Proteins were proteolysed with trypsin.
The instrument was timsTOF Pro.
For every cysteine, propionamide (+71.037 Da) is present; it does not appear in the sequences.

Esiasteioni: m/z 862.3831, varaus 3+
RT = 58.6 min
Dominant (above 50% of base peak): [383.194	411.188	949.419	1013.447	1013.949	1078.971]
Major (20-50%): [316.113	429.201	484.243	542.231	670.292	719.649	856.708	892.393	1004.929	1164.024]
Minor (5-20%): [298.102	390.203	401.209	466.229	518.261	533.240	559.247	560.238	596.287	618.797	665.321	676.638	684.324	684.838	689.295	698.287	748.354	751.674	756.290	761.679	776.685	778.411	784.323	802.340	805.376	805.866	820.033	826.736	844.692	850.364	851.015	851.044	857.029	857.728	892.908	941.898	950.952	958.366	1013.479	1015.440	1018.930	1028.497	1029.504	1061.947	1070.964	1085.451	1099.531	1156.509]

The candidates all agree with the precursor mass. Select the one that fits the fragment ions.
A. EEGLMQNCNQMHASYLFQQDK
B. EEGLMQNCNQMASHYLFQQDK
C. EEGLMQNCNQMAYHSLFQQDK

Answer: A
Matched b and y ions: 19 for A, 17 for B and 17 for C.

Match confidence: 99%
Fragment matches:
390.203 → y3
518.261 → y4
665.321 → y5
778.411 → y6
1028.497 → y8
1099.531 → y9
618.797 → y10++
684.324 → y11++
748.354 → y12++
805.376 → y13++
892.393 → y14++
949.419 → y15++
1013.447 → y16++
1078.971 → y17++
1164.024 → y19++
316.113 → b3
429.201 → b4
560.238 → b5
802.340 → b7
1004.929 → y16-NH3++
298.102 → b3-H2O
411.188 → b4-H2O
542.231 → b5-H2O
670.292 → b6-H2O
784.323 → b7-H2O
958.366 → b8-H2O
856.708 → precursor-NH3+++
1013.949 → y16++ 13C
1029.504 → y8 13C